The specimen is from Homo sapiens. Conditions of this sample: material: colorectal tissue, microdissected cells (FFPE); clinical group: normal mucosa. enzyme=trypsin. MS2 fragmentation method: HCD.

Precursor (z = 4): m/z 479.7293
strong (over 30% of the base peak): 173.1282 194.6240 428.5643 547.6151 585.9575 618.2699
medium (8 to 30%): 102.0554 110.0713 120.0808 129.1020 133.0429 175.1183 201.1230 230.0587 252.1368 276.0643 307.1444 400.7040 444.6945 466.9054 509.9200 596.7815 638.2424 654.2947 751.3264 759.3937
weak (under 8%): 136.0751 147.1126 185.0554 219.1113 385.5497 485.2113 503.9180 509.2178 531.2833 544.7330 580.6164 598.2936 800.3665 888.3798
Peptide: C[+57.0215]DLEDERVVPAEDGRR (confidence 0.99)
Elemental formula: C76H126N26O30S; Monoisotopic mass: 1914.8854 Da; Intensity explained: 44%; Backbone bonds with an ion: 11 of 15; From protein: Ras-related protein Rab-3D (RAB3D, O95716); Neutral mass: 1914.888 Da; Stretches of unproven order: R7-V8, P10-E12, G14-R15
Ion assignments: [(102.0554, "E immonium"), (133.0429, "a1"), (175.1183, "y1"), (194.6240, "y3++"), (252.1368, "y4++"), (276.0643, "b2"), (385.5497, "y10+++"), (400.7040, "y7++"), (428.5643, "y11+++"), (466.9054, "y12+++"), (509.2178, "b8++"), (509.9200, "y13+++"), (547.6151, "y14+++"), (585.9575, "y15+++")]